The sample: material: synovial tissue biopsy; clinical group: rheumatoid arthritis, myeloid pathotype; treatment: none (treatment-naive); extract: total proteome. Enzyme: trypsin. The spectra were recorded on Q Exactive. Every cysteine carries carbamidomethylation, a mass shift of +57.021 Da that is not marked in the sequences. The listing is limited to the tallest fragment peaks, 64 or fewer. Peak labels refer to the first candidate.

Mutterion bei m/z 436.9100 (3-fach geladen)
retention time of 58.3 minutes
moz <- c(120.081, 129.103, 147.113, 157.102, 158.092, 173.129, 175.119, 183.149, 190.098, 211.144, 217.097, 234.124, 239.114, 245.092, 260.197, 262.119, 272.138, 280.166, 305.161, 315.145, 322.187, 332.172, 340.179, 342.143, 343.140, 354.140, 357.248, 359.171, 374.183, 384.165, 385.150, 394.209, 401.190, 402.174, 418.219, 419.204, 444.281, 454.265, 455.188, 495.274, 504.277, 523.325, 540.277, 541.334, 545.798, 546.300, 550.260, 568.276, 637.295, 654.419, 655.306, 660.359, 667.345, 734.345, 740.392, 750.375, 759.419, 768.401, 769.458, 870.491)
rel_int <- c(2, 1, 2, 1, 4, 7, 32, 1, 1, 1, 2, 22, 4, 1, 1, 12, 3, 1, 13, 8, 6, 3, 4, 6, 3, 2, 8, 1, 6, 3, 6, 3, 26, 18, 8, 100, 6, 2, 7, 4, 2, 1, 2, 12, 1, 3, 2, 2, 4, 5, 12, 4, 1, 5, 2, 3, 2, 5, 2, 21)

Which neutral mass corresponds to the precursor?
Neutral mass: 1307.708 Da; formula: (m/z − 1.00728) × 3.

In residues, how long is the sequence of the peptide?
The peptide has 12 residues.

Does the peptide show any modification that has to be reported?
Modifications to report: none.

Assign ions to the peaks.
147.113: y(1)
260.197: y(2)
357.248: y(3)
444.281: y(4)
541.334: y(5)
654.419: y(6)
870.491: y(8)
504.277: y(9)(2+)
540.277: b(5)
655.306: b(6)
129.103: y(1)-H2O
523.325: y(5)-H2O
495.274: y(9)-H2O(2+)
545.798: y(10)-H2O(2+)
637.295: b(6)-H2O
750.375: b(7)-H2O
173.129: a(2)
354.140: internal HTD
455.188: internal THTD

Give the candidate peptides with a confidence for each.
TVTHTDLPSPLK
Est. probability: 99%
Other possibilities: n/a

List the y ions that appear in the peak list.
y1, y2, y3, y4, y5, y6, y8 and y9.